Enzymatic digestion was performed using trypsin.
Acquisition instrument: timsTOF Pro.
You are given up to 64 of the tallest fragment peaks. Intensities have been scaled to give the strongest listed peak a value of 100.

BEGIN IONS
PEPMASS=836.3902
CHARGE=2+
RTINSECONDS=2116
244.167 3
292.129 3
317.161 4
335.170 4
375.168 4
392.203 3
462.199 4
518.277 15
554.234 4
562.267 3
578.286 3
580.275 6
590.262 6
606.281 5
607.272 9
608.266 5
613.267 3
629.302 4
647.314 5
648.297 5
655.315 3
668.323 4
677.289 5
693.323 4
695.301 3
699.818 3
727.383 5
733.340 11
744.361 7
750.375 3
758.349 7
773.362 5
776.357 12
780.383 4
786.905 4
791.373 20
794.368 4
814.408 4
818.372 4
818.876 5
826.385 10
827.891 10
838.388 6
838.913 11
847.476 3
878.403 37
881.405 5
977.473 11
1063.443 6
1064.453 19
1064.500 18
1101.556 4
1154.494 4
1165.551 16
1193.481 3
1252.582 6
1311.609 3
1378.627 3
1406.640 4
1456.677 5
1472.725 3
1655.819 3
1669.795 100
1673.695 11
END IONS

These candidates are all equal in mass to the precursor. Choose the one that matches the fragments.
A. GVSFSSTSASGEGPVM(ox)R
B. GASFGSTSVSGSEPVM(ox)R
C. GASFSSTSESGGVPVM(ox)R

Answer: B
Looking at matched b and y ions, we get 3 for A, 15 for B and 4 for C.

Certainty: 0.99
Peaks accounted for:
| m/z | ion |
|---|---|
| 518.277 | y4 |
| 647.314 | y5 |
| 791.373 | y7 |
| 878.403 | y8 |
| 977.473 | y9 |
| 1064.500 | y10 |
| 1165.551 | y11 |
| 1252.582 | y12 |
| 655.315 | y13^2 |
| 1456.677 | y14 |
| 608.266 | b7 |
| 695.301 | b8 |
| 794.368 | b9 |
| 881.405 | b10 |
| 1154.494 | b13 |
| 629.302 | y5-H2O |
| 773.362 | y7-H2O |
| 814.408 | y8-CH4SO |
| 1101.556 | y11-CH4SO |
| 590.262 | b7-H2O |
| 677.289 | b8-H2O |
| 776.357 | b9-H2O |
| 580.275 | a7 |
| 292.129 | SFG internal |